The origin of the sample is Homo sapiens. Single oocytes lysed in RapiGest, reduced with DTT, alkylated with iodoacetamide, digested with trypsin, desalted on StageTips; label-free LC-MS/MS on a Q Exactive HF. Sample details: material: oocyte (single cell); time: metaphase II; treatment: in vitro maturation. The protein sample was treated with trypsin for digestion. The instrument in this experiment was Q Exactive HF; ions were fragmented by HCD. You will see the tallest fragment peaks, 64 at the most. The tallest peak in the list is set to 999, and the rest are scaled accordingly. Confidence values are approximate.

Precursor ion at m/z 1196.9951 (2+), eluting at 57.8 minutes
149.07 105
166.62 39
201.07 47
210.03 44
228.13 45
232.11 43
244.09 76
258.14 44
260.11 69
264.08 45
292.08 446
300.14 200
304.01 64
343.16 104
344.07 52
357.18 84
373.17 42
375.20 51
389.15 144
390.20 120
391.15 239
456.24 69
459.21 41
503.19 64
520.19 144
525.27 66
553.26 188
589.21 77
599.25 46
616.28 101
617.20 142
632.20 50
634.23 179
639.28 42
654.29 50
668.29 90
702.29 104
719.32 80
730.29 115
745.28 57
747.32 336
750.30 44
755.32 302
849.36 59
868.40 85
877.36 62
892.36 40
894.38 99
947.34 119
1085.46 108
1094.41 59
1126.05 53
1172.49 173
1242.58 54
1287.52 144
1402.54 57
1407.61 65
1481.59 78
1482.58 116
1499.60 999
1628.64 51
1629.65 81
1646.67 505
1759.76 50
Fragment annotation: 390.20 y3, 553.26 y4, 668.29 y5, 755.32 y6, 868.40 y7, 1085.46 y9, 1172.49 y10, 1287.52 y11, 1402.54 y12, 1499.60 y13, 750.30 y13²⁺, 1646.67 y14, 1759.76 y15, 292.08 b2, 391.15 b3, 520.19 b4, 634.23 b5, 747.32 b6, 894.38 b7, 258.14 y2-H2O, 373.17 y3-NH3, 1481.59 y13-H2O, 1482.58 y13-NH3, 1628.64 y14-H2O, 617.20 b5-NH3, 730.29 b6-NH3, 877.36 b7-NH3, 264.08 a2, 719.32 a6, 228.13 int NI, 232.11 int C[+57.0215]V-CO, 244.09 int EN, 260.11 int C[+57.0215]V, 343.16 int VEN, 357.18 int ENI, 375.20 int NIF, 389.15 int C[+57.0215]VE, 456.24 int VENI, 503.19 int C[+57.0215]VEN, 632.20 int PDDSGC[+57.0215], 1629.65 y14-H2O iso1
Putative peptide: MC[+57.0215]VENIFPDDSGC[+57.0215]ISDYNEK, 0.99
Molecular formula: C99H149N25O38S3 | Explained intensity: 79% | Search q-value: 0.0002 | Protein: NACHT, LRR and PYD domains-containing protein 9 (NLRP9, Q7RTR0) | Protein's organism: Homo sapiens | Order not shown by the fragments: M1-C2, G12-C13, N18-K20